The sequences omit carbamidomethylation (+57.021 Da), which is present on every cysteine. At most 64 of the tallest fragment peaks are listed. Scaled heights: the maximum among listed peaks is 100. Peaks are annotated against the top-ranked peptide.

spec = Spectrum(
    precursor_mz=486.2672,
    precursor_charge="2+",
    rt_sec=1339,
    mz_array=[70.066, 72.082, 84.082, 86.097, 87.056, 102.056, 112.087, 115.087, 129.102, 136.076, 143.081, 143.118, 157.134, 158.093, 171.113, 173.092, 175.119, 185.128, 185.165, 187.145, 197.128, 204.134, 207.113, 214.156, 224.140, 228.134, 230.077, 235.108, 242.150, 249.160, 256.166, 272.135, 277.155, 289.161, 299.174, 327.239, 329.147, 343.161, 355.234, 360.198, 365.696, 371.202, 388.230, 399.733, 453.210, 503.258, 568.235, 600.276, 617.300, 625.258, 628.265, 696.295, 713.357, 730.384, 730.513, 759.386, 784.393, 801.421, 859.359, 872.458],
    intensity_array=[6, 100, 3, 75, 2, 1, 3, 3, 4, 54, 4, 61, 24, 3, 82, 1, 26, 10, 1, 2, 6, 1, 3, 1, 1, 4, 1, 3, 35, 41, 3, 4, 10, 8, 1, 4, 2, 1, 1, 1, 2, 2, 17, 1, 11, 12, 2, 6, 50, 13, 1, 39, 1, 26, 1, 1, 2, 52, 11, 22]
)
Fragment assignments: 175.119 y1 | 289.161 y2 | 388.230 y3 | 503.258 y4 | 617.300 y5 | 730.384 y6 | 365.696 y6^2+ | 801.421 y7 | 872.458 y8 | 171.113 b2 | 242.150 b3 | 355.234 b4 | 158.093 y1-NH3 | 272.135 y2-NH3 | 371.202 y3-NH3 | 600.276 y5-NH3 | 713.357 y6-NH3 | 784.393 y7-NH3 | 224.140 b3-H2O | 143.118 a2 | 214.156 a3 | 327.239 a4 | 115.087 int. AA-CO | 143.081 int. AA | 157.134 int. AL-CO | 185.128 int. AL | 228.134 int. LN | 230.077 int. ND | 256.166 int. AAL | 299.174 int. ALN | 329.147 int. NDV | 343.161 int. LND | 72.082 Imm-V | 86.097 Imm-L/I | 87.056 Imm-N | 112.087 Imm-R-NH3
Likeliest peptide: VAALNDVNR [99%]
Mods: none; Chemical formula: C40H70N14O14; Monoisotopic mass: 970.5196 Da; Error: +0.3 ppm; Share of listed intensity explained: 75%; Cleavages seen: 8 of 8; Source protein: Inositol 2-dehydrogenase (iolG, A1B2N1); Location: 30-38; Species: Paracoccus denitrificans; Order taken from the database: none
Looks chimeric with: LYAGDYDR, 2+, precursor 486.72. Ions: 277.155 b2 | 453.210 y3 | 568.235 y4 | 625.258 y5 | 696.295 y6 | 859.359 y7

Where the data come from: Organism of origin: Paracoccus denitrificans PD1222. The sample: strain: PD1222; material: cells; time: mid-exponential phase; extract: SDS lysate, tryptic peptides (SP3). Digestion protease: trypsin. These spectra were measured on Q Exactive.